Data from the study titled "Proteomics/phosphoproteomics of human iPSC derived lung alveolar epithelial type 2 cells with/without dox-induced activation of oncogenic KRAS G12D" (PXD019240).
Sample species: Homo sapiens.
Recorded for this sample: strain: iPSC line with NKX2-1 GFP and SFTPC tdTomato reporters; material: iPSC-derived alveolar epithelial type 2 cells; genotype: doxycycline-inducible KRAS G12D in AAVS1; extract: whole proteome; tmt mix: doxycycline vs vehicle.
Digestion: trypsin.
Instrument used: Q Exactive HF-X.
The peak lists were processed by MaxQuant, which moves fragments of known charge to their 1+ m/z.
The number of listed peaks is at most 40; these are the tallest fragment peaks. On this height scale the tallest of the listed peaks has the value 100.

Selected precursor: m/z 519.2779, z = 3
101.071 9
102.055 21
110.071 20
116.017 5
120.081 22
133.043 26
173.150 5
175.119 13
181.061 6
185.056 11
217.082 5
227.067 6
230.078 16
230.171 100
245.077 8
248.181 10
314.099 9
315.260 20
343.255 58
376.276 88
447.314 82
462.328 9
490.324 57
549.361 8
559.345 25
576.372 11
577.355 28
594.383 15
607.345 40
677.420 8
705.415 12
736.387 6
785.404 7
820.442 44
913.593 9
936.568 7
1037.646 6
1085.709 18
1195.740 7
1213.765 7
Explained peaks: 101.071 (Q immonium) | 102.055 (E immonium) | 120.081 (F immonium) | 133.043 (C(cam) immonium) | 217.082 (int. DE-28) | 227.067 (int. DE-18) | 230.171 (cleaved tag) | 245.077 (int. DE) | 315.260 (a1) | 343.255 (b1) | 376.276 (y1) | 447.314 (y2) | 462.328 (a2) | 490.324 (b2) | 549.361 (a3) | 559.345 (b3-18) | 577.355 (b3) | 607.345 (y3) | 677.420 (a4) | 705.415 (b4) | 736.387 (y4) | 820.442 (b5)
Plausible peptides:
- (tmt)-LFSQDEC(cam)AK(tmt), probability 99%
Elemental formula: C62[13C]8H112N14[15N]2O21S; Matched intensity: 79%; Backbone bonds with an ion: 8 of 8; Protein's organism: Homo sapiens; Order not fixed by the main ion series: none